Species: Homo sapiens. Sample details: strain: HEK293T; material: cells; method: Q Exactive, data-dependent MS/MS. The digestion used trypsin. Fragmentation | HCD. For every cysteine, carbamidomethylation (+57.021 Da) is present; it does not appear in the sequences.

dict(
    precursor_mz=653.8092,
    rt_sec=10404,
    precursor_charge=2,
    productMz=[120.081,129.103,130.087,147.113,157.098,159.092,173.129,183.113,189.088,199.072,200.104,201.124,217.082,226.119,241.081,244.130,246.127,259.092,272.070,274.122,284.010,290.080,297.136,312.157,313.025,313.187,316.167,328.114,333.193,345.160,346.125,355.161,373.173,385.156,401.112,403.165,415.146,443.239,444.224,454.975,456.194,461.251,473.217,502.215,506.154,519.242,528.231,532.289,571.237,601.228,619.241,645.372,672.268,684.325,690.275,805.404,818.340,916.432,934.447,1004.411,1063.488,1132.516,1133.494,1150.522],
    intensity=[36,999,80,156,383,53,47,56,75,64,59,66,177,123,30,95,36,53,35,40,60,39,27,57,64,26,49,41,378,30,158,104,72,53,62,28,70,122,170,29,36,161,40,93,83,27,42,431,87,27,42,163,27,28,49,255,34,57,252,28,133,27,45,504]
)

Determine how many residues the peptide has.
Residues: 10.

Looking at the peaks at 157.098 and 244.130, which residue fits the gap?
The difference is 87.032, which corresponds to serine (S), residue mass 87.032.

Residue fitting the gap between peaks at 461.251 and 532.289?
A difference of 71.038 is observed; it matches alanine (A), residue mass 71.037.

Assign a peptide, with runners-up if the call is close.
(carb)-ISEECIAQWK 99%

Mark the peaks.
| m/z | ion |
|---|---|
| 129.103 | a1 |
| 130.087 | y1-17 |
| 147.113 | y1 |
| 157.098 | b1 |
| 159.092 | W immonium |
| 189.088 | int. SE-28 |
| 199.072 | int. SE-18 |
| 200.104 | int. AQ |
| 217.082 | int. SE |
| 226.119 | b2-18 |
| 241.081 | int. EE-18 |
| 244.130 | b2 |
| 246.127 | int. CI-28 |
| 259.092 | int. EE |
| 272.070 | int. EC-18 |
| 274.122 | int. CI |
| 290.080 | int. EC |
| 313.187 | int. IAQ |
| 316.167 | y2-17 |
| 328.114 | int. SEE-18 |
| 333.193 | y2 |
| 345.160 | int. CIA |
| 346.125 | int. SEE |
| 355.161 | b3-18 |
| 373.173 | b3 |
| 385.156 | int. ECI-18 |
| 403.165 | int. ECI |
| 443.239 | y3-18 |
| 444.224 | y3-17 |
| 461.251 | y3 |
| 473.217 | int. CIAQ |
| 502.215 | b4 |
| 506.154 | int. SEEC |
| 532.289 | y4 |
| 645.372 | y5 |
| 805.404 | y6 |
| 916.432 | y7-18 |
| 934.447 | y7 |
| 1063.488 | y8 |
| 1132.516 | y9-18 |
| 1133.494 | y9-17 |
| 1150.522 | y9 |

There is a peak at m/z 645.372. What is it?
m/z 645.372 is y5: the last 5 residues (IAQWK), charge 1+.

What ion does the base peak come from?
What appears at m/z 129.103 is a1, namely the first residue (I), charge 1+, minus CO.

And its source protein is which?
Tyrosine--tRNA ligase, cytoplasmic (YARS1, P54577), residues 497 to 506.